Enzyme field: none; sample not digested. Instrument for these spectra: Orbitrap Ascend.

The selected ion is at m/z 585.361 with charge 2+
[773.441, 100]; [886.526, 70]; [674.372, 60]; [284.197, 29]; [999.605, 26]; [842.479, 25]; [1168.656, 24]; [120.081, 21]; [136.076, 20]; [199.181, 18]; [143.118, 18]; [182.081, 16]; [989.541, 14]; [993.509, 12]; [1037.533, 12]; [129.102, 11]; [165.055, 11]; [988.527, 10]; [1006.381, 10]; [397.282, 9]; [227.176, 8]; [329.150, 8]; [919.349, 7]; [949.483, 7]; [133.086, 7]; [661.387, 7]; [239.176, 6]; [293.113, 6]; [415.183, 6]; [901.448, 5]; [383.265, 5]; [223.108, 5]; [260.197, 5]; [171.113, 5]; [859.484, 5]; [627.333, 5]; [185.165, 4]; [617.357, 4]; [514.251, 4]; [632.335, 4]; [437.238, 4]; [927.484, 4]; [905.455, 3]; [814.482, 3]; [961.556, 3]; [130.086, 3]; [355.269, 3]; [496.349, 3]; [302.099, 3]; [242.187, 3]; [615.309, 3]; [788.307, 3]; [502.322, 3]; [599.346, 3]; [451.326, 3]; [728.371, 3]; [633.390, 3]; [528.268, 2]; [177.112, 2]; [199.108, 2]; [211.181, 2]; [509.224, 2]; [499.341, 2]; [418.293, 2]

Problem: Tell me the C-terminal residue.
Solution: Lysine, i.e. K.

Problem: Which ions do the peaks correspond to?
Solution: 260.197 (y2 +LK) | 502.322 (y4 +EI) | 617.357 (y5 +D) | 674.372 (y6 +G) | 773.441 (y7 +V) | 886.526 (y8 +I) | 999.605 (y9 +I) | 171.113 (b2 +GI) | 284.197 (b3 +I) | 397.282 (b4 +I) | 496.349 (b5 +V) | 129.102 (y1-H2O) | 130.086 (y1-NH3) | 242.187 (y2-H2O) | 355.269 (y3-H2O) | 599.346 (y5-H2O) | 143.118 (a2) | 199.181 (int(II-CO)) | 227.176 (int(II)) | 302.099 (int(GDE)) | 383.265 (int(IIVG)) | 415.183 (int(GDEI))

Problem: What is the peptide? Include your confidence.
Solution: GIIIVGDEILK
Conf.: high

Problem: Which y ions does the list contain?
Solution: y2, y4, y5, y6, y7, y8 and y9.

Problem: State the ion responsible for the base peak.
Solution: It is y7 at m/z 773.441: the last 7 residues (VGDEILK), charge 1+.

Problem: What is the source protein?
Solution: FAD synthase (FLAD1, Q8NFF5), residues 114 to 124.

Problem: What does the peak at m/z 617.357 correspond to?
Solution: m/z 617.357 represents y5, namely the last 5 residues (DEILK), charge 1+.